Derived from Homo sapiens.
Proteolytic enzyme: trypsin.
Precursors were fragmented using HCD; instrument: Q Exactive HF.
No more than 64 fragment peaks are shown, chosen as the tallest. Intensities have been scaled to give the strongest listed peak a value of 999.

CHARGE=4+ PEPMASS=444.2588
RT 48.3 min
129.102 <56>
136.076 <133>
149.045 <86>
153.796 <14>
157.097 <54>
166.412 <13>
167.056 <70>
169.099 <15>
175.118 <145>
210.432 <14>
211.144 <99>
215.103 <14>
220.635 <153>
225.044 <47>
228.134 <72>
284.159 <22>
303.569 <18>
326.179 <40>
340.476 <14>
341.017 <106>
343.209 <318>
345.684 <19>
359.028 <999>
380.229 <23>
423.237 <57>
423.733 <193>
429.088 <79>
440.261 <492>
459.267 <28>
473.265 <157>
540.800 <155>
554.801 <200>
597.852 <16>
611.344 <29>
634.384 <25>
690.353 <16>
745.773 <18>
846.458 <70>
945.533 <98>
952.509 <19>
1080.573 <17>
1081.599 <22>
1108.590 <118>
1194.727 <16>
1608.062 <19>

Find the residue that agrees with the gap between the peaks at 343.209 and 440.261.
The difference is 97.052, which corresponds to proline (P), residue mass 97.053.

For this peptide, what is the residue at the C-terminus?
The residue is arginine (R).

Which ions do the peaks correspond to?
175.12 is y1, 343.21 is y3, 440.26 is y4, 220.64 is y4²⁺, 157.10 is b2, 228.13 is b3, 634.38 is b6, 846.46 is b8, 423.73 is b8²⁺, 945.53 is b9, 473.27 is b9²⁺, 1108.59 is b10, 554.80 is b10²⁺, 611.34 is b11²⁺, 326.18 is y3-NH3, 423.24 is y4-NH3, 129.10 is a2, 169.10 is PA internal, 211.14 is LP internal, 215.10 is DV internal, 136.08 is Imm-Y

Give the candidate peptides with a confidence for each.
GVALHRPDVYLLPPAR
How sure: 0.99
Alternative assignments: n/a

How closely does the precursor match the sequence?
A theoretical m/z of 444.2585 puts the error at +0.6 ppm.

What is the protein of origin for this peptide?
Immunoglobulin heavy constant mu (IGHM, P01871), residues 323 to 338 (not unique: other genes encoding it, 1).

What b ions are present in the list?
b2, b3, b6, b8, b9, b10 and b11.

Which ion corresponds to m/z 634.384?
The signal at m/z 634.384 is annotated b6: the first 6 residues (GVALHR), charge 1+.